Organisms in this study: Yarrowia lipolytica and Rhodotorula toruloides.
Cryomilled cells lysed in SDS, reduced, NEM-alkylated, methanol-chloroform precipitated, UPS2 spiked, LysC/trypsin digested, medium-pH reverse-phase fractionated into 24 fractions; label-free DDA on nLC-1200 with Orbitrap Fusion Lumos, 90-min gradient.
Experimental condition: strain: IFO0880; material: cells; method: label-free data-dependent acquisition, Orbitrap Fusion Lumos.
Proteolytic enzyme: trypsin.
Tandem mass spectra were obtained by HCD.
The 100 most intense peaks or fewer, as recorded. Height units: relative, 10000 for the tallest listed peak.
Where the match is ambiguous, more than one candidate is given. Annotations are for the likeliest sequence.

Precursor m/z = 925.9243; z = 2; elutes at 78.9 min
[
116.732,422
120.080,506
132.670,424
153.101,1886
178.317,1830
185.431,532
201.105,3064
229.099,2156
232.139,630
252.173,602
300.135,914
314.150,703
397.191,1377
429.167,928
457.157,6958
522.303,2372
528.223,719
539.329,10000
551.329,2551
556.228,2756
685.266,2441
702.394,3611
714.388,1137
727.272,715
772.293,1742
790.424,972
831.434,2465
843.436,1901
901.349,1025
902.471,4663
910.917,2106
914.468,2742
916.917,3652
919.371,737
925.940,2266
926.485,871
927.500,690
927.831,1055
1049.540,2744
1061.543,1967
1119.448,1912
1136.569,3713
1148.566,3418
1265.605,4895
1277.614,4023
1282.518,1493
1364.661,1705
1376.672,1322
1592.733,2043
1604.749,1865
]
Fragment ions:
y2 232.139
y5 539.329
y6 702.394
y7 831.434
b6 772.293
b7 919.371
y5-NH3 522.303
y8-H2O 914.468
y9-H2O 1061.543
b7-H2O 901.349
parent-H2O(2+) 916.917
imm(F) 120.080
Peptide candidates:
1. PM[+15.9949]C[+125.0477]VEAFTEYPPLGR	80%